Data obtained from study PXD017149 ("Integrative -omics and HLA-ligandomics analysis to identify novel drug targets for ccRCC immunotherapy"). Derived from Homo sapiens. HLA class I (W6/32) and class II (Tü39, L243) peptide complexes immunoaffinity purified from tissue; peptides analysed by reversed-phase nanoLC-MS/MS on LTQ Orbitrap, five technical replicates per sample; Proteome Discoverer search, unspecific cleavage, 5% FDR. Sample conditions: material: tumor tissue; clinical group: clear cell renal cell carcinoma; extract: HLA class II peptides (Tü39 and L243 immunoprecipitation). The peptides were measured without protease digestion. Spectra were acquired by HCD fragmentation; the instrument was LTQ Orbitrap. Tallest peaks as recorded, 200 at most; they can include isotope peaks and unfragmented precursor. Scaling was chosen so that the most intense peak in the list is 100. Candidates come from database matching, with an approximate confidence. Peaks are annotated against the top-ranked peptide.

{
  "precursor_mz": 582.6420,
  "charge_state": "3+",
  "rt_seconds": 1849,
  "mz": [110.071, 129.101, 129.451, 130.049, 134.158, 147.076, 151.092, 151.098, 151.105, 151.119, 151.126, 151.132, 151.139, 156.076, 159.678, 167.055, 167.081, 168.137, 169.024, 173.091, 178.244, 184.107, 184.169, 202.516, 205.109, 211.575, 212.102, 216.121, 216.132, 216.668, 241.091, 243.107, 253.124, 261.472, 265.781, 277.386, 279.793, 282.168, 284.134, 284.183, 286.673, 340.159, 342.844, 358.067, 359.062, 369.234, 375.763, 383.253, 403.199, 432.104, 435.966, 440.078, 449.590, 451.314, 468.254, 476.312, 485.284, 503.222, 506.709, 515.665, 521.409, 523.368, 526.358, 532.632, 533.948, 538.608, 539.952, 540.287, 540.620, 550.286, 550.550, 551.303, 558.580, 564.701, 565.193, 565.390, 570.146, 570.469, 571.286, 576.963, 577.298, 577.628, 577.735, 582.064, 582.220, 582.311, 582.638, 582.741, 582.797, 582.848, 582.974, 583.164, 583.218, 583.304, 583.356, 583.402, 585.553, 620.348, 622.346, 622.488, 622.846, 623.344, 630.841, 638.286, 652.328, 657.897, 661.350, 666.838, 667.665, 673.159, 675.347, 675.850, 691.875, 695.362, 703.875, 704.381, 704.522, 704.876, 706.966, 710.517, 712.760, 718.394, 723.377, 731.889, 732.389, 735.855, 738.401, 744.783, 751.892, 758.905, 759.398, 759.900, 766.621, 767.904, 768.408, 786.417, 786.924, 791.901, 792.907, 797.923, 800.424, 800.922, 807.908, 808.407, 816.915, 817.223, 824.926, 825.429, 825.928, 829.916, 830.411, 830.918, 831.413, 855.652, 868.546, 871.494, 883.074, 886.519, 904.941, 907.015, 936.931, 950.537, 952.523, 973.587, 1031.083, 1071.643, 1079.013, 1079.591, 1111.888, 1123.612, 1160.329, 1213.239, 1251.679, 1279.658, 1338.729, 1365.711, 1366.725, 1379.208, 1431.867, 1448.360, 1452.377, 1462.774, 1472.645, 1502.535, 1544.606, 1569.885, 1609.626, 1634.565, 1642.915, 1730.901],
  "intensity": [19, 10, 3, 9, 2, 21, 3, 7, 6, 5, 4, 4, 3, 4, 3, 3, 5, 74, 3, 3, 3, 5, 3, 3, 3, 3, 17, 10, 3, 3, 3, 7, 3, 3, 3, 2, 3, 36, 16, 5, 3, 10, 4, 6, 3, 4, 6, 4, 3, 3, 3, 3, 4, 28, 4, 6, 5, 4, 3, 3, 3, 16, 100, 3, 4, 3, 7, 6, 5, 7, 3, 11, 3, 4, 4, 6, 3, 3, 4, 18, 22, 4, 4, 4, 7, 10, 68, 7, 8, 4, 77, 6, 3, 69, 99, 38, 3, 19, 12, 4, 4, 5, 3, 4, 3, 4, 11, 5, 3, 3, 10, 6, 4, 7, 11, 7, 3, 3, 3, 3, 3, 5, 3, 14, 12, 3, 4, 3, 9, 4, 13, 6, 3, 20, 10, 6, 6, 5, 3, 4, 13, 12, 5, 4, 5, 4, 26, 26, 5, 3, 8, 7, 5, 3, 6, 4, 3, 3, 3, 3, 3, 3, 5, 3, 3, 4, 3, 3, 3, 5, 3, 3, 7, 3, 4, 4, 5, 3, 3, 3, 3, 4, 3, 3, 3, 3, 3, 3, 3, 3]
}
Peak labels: 110.071: immonium H, 130.049: y1-NH3, 147.076: y1, 184.107: a2, 212.102: b2, 284.134: y2, 340.159: b3, 468.254: y4, 485.284: internal-IRSQ, 503.222: b4, 550.286: y13 3+, 576.963: p-NH3 3+, 577.298: p-NH3 3+ isotope, 577.628: p-NH3 3+ 2nd isotope, 582.638: p 3+, 622.346: y10 2+, 622.846: y10 2+ isotope, 623.344: y10 2+ 2nd isotope, 666.838: b11-NH3 2+, 675.347: b11 2+, 675.850: b11 2+ isotope, 695.362: y11-NH3 2+, 703.875: y11 2+, 704.381: y11 2+ isotope, 704.876: y11 2+ 2nd isotope, 723.377: b12-NH3 2+, 731.889: b12 2+, 732.389: b12 2+ isotope, 758.905: y12-H2O 2+, 759.398: y12-NH3 2+, 759.900: y12-NH3 2+ isotope, 767.904: y12 2+, 768.408: y12 2+ isotope, 791.901: b13-NH3 2+, 800.424: b13 2+, 800.922: b13 2+ isotope, 824.926: y13 2+, 825.429: y13 2+ isotope, 825.928: y13 2+ 2nd isotope, 952.523: y8, 1462.774: b12
Candidate: PNQYYKIRSQAIHQ (0.99)
Bonds covered: 9 of 13
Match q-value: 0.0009
Protein match: Lysine--tRNA ligase (KARS1, Q15046)
Location: 73-86
Measured neutral mass: 1744.904 Da
Order not fixed by the main ion series: Y5-K6, I7-Q10